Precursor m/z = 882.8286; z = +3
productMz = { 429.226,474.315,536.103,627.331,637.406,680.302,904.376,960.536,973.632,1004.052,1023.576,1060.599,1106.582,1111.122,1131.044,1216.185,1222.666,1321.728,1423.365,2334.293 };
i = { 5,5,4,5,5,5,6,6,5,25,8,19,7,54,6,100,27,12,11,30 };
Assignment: SQPLTISDLIEKVAQTDVAYTLIK 0.90
Bond coverage: 9 of 23
Fragment ions: 1023.576 -> y9+, 1222.666 -> y11+, 1321.728 -> y12+, 960.536 -> y17++, 1004.052 -> y18++, 1060.599 -> y19++, 1111.122 -> y20++, 2334.293 -> y21+, 1216.185 -> y22++, 627.331 -> internal-PLTISD

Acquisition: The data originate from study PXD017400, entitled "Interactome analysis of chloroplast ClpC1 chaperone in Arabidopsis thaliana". Sample origin: Arabidopsis thaliana. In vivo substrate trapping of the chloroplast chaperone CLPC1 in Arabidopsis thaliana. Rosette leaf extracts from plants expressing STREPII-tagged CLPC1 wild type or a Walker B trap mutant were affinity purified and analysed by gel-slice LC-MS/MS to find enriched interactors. Sample details: material: rosette leaf, StrepTactin affinity eluate. The protein sample was treated with trypsin for digestion. The instrument used was Q Exactive.